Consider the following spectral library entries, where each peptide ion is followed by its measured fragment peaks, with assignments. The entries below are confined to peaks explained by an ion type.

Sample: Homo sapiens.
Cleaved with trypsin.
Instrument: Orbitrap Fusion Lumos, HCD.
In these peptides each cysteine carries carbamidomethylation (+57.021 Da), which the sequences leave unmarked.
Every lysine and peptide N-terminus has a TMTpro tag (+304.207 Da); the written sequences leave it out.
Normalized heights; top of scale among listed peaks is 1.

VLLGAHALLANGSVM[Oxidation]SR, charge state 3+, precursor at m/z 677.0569
110.071 0.52 "immonium H", 175.119 0.05 "y1", 181.108 0.03 "int AH-28", 209.103 0.06 "int AH", 245.124 0.02 "y2-17", 262.151 0.02 "y2",
376.287 0.02 "a1", 392.159 0.01 "y3-17", 404.283 0.09 "b1", 439.282 0.03 "b6-18(2+)", 448.288 1.00 "b6(2+)", 483.806 0.95 "b7(2+)",
517.367 0.11 "b2", 531.287 0.02 "y5-64", 540.348 0.36 "b8(2+)", 588.309 0.06 "y6-64", 596.890 0.09 "b9(2+)", 604.330 0.01 "y12-64(2+)",
630.451 0.07 "b3", 632.409 0.04 "b10(2+)", 636.329 0.03 "y12(2+)", 652.307 0.06 "y6", 655.723 0.05 "prec-64(3+)", 687.472 0.26 "b4",
689.430 0.02 "b11(2+)", 702.352 0.18 "y7-64", 730.514 0.09 "a5", 752.453 0.02 "b13-18(2+)", 758.509 0.87 "b5", 766.350 0.14 "y7",
773.389 0.40 "y8-64", 820.361 0.01 "y8-17", 837.387 0.22 "y8", 886.473 0.38 "y9-64", 895.570 0.02 "b6", 950.471 0.19 "y9",
999.557 0.33 "y10-64", 1063.555 0.16 "y10", 1070.594 0.26 "y11-64", 1134.592 0.12 "y11", 1207.652 0.04 "y12-64", 1335.712 0.03 "y14-64"
Est. probability: 0.99